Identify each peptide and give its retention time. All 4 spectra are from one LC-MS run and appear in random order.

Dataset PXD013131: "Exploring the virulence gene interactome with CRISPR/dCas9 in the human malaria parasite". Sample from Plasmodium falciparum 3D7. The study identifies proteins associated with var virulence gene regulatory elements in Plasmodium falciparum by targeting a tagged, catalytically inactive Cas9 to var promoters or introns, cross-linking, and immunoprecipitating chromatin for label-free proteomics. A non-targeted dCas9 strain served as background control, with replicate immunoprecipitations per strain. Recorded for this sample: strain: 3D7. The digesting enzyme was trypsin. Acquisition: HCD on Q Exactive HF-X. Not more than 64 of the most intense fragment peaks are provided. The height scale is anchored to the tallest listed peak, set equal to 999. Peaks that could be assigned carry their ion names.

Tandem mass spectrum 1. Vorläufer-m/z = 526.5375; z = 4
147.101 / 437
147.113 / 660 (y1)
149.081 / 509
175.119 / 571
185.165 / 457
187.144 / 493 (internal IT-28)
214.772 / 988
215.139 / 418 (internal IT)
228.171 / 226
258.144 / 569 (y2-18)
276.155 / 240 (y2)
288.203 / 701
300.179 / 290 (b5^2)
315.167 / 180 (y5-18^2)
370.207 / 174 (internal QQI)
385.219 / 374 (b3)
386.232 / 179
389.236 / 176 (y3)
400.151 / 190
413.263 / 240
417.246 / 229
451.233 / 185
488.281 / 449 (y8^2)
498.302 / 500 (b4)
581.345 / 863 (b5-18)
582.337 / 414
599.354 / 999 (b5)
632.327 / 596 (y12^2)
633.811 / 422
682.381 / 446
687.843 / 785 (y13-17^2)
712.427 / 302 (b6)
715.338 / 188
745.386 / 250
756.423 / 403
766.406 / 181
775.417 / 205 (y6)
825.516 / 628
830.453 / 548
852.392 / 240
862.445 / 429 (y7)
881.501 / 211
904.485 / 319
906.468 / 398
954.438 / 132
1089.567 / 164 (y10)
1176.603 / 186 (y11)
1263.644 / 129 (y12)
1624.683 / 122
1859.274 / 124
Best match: KQQITIQSSGGLSKEEIEK - very high
Eluted at 33.6 min

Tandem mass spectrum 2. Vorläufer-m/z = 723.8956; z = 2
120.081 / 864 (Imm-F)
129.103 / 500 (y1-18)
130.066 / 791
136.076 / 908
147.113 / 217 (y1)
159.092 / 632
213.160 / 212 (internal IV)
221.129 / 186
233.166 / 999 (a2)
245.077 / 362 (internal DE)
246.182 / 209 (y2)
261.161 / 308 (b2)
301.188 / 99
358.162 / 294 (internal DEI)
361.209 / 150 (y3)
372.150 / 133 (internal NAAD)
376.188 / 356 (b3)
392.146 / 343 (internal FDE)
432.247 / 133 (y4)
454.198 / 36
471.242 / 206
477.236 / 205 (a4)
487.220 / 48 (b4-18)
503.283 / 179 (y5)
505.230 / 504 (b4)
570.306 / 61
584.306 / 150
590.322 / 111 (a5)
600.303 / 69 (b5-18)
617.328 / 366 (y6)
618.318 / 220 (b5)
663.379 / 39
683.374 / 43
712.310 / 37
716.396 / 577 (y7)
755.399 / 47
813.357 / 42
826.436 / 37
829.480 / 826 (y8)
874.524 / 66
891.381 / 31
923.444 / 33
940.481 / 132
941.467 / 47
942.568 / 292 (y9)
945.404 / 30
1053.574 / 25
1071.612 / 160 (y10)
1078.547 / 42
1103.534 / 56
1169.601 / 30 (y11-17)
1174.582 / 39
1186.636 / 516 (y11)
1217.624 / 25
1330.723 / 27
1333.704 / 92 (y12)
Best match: IFDEIIVNAADVK - very high
Eluted at 75.6 min

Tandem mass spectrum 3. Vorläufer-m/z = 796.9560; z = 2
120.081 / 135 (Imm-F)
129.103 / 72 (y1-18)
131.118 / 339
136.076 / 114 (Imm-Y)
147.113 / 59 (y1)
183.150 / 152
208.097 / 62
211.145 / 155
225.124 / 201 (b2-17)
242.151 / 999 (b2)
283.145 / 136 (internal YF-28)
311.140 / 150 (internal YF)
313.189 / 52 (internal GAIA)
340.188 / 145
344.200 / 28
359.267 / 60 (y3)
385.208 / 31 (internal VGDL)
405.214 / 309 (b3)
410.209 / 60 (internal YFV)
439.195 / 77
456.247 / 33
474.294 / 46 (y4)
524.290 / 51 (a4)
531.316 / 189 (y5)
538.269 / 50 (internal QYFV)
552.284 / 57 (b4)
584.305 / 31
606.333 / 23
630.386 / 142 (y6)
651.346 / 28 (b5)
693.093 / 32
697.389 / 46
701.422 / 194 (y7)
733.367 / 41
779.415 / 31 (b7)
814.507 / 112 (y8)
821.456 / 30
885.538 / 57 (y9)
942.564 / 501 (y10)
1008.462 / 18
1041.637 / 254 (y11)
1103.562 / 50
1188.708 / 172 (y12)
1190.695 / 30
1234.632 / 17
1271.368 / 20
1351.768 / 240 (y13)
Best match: LQYFVGAIAVGDLVK - very high
Eluted at 86.4 min

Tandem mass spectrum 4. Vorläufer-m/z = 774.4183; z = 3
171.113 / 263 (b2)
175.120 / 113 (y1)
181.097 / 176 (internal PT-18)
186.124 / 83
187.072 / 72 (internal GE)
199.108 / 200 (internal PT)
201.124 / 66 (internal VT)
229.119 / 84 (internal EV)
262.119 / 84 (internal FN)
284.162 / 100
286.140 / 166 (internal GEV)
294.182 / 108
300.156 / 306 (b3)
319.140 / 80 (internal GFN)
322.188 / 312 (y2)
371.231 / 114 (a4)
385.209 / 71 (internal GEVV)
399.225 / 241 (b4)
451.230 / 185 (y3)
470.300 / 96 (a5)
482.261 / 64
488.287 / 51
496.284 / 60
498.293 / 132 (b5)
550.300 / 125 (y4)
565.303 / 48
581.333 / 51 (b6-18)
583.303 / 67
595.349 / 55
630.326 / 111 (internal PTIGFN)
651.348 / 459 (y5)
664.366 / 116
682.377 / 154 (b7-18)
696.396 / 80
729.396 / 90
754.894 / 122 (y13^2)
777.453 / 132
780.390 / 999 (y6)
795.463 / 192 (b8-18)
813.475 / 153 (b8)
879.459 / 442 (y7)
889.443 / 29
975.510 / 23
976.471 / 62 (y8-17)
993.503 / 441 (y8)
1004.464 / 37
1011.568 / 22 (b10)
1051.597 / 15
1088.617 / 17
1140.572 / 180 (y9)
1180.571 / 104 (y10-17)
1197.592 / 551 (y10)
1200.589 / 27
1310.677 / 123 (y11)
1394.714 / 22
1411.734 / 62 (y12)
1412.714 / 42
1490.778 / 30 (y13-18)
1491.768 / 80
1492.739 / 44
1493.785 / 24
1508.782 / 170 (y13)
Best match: LGEVVTTIPTIGFNVETVEFR - very high
Eluted at 97.0 min